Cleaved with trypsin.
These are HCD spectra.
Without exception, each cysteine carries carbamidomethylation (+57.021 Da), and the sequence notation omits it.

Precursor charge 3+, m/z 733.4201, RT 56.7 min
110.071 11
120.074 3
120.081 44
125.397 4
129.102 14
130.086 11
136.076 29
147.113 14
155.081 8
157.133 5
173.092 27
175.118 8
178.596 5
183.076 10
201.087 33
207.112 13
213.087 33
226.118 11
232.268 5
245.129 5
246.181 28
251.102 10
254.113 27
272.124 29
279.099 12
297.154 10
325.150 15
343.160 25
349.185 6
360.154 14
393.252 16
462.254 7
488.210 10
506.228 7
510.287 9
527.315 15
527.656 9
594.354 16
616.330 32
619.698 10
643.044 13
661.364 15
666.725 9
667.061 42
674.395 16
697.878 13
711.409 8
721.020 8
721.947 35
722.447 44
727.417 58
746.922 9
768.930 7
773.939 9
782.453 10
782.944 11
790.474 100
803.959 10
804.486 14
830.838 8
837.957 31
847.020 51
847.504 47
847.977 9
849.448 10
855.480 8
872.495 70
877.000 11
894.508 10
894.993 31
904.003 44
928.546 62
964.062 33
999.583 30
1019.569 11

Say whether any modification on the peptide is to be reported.
No modifications to list.

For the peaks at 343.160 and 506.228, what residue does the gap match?
Observed difference: 163.068. Matching residue: tyrosine (Y). Residue mass: 163.063.

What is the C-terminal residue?
K, that is, lysine.

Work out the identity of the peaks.
110.07  imm(H)
120.08  imm(F)
129.10  y1-H2O
130.09  y1-NH3
136.08  imm(Y)
147.11  y1
173.09  a2
183.08  b2-H2O
201.09  b2
246.18  y2
254.11  b3-H2O
272.12  b3
325.15  b4-H2O
343.16  b4
393.25  y3
488.21  b5-H2O
506.23  b5
643.04  y17+++
666.73  y18+++
697.88  b13++
721.95  y13++
722.45  y13++ M+1
727.42  precursor-H2O+++
773.94  b15-H2O++
782.94  b15++
790.47  y14++
804.49  y7
837.96  b16-H2O++
847.02  y15++
894.51  b17-H2O++
894.99  b17-NH3++
928.55  y16++
964.06  y17++
999.58  y18++

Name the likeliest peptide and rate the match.
EAAAYLHGRLQALGLQLFVK (confidence 0.99)